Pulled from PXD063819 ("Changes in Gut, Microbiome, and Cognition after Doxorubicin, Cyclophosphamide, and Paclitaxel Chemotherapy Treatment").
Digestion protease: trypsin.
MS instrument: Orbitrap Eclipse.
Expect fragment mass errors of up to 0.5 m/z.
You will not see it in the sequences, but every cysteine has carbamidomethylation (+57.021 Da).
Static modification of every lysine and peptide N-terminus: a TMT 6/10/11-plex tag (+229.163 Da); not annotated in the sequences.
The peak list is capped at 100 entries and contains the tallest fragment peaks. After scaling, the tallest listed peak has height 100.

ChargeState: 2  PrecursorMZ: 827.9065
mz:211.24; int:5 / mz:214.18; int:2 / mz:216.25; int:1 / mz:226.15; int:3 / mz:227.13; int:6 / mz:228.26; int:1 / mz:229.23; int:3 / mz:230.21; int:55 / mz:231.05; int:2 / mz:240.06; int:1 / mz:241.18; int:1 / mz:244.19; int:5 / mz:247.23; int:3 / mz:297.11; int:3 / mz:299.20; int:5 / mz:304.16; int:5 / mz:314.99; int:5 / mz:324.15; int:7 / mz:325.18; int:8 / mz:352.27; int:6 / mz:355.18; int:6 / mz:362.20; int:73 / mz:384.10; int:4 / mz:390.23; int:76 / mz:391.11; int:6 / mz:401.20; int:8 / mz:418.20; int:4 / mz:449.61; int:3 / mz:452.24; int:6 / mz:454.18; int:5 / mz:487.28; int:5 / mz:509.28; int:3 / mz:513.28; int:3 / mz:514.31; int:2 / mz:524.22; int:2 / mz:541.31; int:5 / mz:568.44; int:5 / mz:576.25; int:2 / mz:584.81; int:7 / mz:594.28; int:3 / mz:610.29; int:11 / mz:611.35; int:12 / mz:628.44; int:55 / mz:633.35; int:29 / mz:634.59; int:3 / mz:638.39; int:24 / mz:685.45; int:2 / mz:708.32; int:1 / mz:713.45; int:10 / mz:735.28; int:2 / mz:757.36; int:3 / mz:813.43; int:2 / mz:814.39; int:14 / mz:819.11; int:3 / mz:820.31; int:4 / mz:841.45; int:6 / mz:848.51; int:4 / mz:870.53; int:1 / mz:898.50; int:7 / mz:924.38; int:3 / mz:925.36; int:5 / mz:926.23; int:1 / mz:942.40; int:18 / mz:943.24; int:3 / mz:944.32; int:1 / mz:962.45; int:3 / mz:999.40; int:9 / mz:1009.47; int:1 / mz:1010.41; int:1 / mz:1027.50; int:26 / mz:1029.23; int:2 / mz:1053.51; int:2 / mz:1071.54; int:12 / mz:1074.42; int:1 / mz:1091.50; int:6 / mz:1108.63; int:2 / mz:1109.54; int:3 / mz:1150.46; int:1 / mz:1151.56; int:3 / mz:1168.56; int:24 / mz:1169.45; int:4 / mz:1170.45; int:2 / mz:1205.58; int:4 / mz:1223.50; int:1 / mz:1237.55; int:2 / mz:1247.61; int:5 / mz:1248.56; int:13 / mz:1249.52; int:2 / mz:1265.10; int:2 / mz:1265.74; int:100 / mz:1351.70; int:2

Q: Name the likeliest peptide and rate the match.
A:
1. CPPEQGEPLNER, 99%

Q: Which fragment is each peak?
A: {"y_2": 304.16, "a_1": 362.20, "b_1": 390.23, "b_1 M+1": 391.11, "y_3-NH3": 401.20, "y_3": 418.20, "b_2": 487.28, "y_4-H2O": 513.28, "y_10^2": 584.81, "y_5-H2O": 610.29, "y_5-NH3": 611.35, "y_5": 628.44, "y_11^2": 633.35, "a_4": 685.45, "b_4": 713.45, "y_6": 757.36, "a_5": 813.43, "y_7": 814.39, "precursor-H2O^2": 819.11, "b_5": 841.45, "b_6": 898.50, "y_8": 942.40, "y_8 M+1": 943.24, "b_7-H2O": 1009.47, "b_7": 1027.50, "y_9-H2O": 1053.51, "y_9": 1071.54, "y_10-NH3": 1151.56, "y_10": 1168.56, "y_10 M+1": 1169.45, "b_9": 1237.55, "y_11-H2O": 1247.61, "y_11-NH3": 1248.56, "y_11-NH3 M+1": 1249.52, "y_11": 1265.74, "b_10": 1351.70}

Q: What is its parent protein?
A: Sucrase-isomaltase, intestinal (Sis, F8VQM5), residues 53 to 64.

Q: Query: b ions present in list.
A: b1, b2, b4, b5, b6, b7, b9 and b10.

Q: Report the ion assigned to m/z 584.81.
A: Assignment for m/z 584.81: y_10^2, i.e. the last 10 residues (PEQGEPLNER), charge 2+.